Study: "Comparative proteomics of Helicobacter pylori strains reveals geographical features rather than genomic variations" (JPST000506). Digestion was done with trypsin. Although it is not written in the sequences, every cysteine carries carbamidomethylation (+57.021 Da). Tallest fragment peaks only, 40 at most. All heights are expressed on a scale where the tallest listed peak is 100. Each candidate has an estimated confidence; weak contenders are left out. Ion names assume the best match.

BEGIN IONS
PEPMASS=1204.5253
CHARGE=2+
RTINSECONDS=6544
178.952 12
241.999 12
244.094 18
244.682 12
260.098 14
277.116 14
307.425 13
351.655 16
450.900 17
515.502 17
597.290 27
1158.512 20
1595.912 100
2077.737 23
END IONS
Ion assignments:
| m/z | ion |
|---|---|
| 597.290 | y5 |
| 1158.512 | y10 |
| 244.094 | b2 |
Candidate sequences:
1) ENFESLCQEIADHTHGEYTK, 60%
Neutral mass: 2407.036 Da